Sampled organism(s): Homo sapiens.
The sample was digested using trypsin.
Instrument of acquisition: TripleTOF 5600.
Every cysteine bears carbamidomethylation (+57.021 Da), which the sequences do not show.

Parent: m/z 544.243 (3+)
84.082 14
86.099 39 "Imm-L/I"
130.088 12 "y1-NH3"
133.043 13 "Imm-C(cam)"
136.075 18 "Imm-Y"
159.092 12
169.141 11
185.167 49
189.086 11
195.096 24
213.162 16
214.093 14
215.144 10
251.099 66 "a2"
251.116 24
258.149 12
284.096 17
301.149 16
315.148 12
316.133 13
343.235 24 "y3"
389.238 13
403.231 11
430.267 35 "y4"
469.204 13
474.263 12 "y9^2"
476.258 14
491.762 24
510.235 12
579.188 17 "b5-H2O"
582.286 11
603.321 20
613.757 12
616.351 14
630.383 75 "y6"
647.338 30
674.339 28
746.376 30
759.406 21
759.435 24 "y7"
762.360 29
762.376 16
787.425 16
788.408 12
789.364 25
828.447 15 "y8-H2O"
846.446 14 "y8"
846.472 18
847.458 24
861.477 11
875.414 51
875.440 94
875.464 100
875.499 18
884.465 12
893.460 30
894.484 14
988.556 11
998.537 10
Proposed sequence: DYTGCSTSESLSPVK (0.90)
Formula: C67H107N17O28S; Monoisotopic mass: 1629.7192 Da; Explained intensity: 27%; Cleavages seen: 6 of 14; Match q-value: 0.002; From protein: Myelin protein zero-like protein 1 (MPZL1, O95297); Protein positions: 199-213; Taxon: Homo sapiens; Order not fixed by the main ion series: D1-S6, S10-L11, P13-K15